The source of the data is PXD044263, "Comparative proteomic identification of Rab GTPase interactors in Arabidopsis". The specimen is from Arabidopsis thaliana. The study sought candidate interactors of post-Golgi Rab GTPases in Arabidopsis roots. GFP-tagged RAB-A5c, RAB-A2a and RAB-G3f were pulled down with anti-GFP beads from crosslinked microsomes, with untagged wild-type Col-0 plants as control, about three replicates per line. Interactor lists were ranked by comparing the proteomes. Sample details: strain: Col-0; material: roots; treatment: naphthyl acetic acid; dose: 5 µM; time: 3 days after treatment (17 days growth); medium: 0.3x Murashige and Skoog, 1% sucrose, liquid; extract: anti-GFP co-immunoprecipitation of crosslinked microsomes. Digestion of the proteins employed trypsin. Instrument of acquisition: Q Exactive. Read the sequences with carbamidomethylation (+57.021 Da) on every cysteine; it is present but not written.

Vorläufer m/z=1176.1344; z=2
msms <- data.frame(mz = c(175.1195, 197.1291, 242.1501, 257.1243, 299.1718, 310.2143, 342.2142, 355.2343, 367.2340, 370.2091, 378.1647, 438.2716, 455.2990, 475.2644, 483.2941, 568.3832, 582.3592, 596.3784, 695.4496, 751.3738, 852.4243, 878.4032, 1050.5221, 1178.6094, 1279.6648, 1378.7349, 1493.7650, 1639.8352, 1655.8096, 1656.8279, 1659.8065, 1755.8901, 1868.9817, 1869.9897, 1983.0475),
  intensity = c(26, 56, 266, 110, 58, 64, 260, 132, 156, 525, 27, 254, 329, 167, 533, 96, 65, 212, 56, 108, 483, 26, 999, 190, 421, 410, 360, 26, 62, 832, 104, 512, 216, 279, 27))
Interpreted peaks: 175.1195 y1 +R; 475.2644 y4 +NVS; 751.3738 y6 +FE; 852.4243 y7 +T; 1050.5221 y9 +PT; 1178.6094 y10 +K; 1279.6648 y11 +T; 1378.7349 y12 +V; 1493.7650 y13 +D; 1656.8279 y14 +Y; 1755.8901 y15 +V; 1868.9817 y16 +L; 242.1501 b3 +GAL; 299.1718 b4 +G; 370.2091 b5 +A; 483.2941 b6 +L; 596.3784 b7 +L; 695.4496 b8 +V; 342.2142 a5; 455.2990 a6; 568.3832 a7; 355.2343 internal-LGAL; 378.1647 internal-VYD; 1869.9897 y16 13C
Top hit: GALGALLVYDVTKPTTFENVSR
How sure: 0.99
Next best: none close
Elemental formula: C106H171N27O33
Calculated monoisotopic mass: 2350.2533 Da
Precursor mass error: +0.4 ppm
Matched intensity: 89%
Backbone bonds with an ion: 15 of 21
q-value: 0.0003
Neutral mass: 2350.254 Da
Order not shown by the fragments: G1-L3, P14-T15, F17-E18, N19-S21